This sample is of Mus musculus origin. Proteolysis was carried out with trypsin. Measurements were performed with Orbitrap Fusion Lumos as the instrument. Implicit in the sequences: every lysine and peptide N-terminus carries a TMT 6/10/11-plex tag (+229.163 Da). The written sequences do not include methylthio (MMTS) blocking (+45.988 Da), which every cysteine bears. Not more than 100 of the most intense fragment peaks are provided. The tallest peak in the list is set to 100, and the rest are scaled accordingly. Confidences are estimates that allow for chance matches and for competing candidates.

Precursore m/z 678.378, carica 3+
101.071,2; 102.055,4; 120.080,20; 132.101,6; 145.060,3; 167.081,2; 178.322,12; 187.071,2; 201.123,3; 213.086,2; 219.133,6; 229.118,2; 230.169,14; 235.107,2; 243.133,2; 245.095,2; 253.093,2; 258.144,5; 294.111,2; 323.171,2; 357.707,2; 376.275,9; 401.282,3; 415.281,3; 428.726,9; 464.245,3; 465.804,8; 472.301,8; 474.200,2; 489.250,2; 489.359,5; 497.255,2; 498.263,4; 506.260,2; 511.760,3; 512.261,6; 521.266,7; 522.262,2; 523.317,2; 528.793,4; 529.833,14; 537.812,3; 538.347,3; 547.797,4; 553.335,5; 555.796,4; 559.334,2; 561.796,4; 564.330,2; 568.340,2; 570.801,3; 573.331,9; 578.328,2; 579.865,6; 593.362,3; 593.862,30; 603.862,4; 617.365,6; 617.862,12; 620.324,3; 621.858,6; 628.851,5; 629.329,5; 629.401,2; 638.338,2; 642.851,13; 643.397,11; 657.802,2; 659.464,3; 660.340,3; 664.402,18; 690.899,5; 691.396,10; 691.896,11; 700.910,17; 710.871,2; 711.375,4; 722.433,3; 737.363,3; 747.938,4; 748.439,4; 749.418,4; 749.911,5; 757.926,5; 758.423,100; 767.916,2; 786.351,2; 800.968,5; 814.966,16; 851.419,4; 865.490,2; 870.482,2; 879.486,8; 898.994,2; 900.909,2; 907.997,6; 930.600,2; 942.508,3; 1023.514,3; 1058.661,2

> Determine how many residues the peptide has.
Residue count: 14.

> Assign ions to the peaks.
y1+ 132.10
y2+ 219.13
b3++ 401.28
b4+ 930.60
b4++ 465.80
b5+ 1058.66
b5++ 529.83
b6++ 593.86
b7++ 643.40
b8++ 700.91
b9++ 758.42
b10++ 814.97
b11++ 879.49
b12++ 908.00
y2-H2O+ 201.12
y3-H2O+ 258.14
b9-H2O++ 749.42
b9-NH3++ 749.91
b11-H2O++ 870.48
b12-H2O++ 898.99
b13-H2O++ 942.51
internal GS 145.06
internal EG 187.07
internal DL 229.12
internal LE 243.13
Imm-Q 101.07
Imm-E 102.06
tag ion 230.17

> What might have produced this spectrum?
TKLEQQVDDLEGSL
Assignment confidence: secure

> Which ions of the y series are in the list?
y1 and y2.

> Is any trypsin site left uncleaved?
The count is 1, after K2.

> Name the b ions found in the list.
b3, b4, b5, b6, b7, b8, b9, b10, b11 and b12.